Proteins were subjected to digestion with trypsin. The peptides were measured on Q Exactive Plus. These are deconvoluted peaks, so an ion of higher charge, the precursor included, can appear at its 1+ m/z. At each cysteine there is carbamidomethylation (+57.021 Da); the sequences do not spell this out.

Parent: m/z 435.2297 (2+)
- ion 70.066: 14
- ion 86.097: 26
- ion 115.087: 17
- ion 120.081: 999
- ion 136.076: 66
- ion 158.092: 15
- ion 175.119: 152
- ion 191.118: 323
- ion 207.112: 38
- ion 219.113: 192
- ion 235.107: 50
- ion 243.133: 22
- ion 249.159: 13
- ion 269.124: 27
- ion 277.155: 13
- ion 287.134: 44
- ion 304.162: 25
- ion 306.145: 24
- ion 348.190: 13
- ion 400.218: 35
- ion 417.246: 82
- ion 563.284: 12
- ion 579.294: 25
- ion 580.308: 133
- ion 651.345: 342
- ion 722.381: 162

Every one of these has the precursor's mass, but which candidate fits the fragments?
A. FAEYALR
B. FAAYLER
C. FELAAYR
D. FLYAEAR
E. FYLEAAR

B, namely FAAYLER. b and y ions matched in the spectrum: 4 for A, 7 for B, 2 for C, 2 for D and 2 for E.

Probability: 0.99
Assigned peaks: 86.097 imm. L/I; 120.081 imm. F; 136.076 imm. Y; 158.092 y1-NH3; 175.119 y1; 191.118 a2; 207.112 int(AY-CO); 219.113 b2; 235.107 int(AY); 243.133 int(LE); 249.159 int(YL-CO); 277.155 int(YL); 287.134 y2-NH3; 304.162 y2; 306.145 int(AAY); 348.190 int(AYL); 400.218 y3-NH3; 417.246 y3; 563.284 y4-NH3; 580.308 y4; 651.345 y5; 722.381 y6